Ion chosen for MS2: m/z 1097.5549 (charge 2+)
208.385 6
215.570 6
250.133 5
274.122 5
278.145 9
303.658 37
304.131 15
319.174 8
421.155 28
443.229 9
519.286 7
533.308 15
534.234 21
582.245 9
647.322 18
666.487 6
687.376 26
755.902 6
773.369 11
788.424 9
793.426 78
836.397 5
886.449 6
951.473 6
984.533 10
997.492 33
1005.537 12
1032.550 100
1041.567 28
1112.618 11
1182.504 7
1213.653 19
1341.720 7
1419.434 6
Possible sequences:
1. LSPGSGGPEAQTAGPVTPASISGR - very likely, 90%
Chemical formula: C92H152N28O34
Calculated mass: 2193.1026 Da
Precursor mass error: -3.3 ppm
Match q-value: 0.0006
Source protein: Pericentrin (PCNT, O95613)
Protein positions: 2351-2374
Protein's organism: Homo sapiens
Fragment annotation: y(3) (319.174), y(5) (519.286), y(7) (687.376), y(8) (788.424), y(10) (984.533), y(11) (1041.567), y(12) (1112.618), y(13) (1213.653), y(14) (1341.720), y(22)++ (997.492)

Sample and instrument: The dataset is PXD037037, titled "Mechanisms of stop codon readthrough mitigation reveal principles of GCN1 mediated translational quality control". Species listed for the study: Caenorhabditis elegans and Homo sapiens. Peptides were produced with trypsin as the protease. Note that the data were acquired on Q Exactive HF with HCD fragmentation.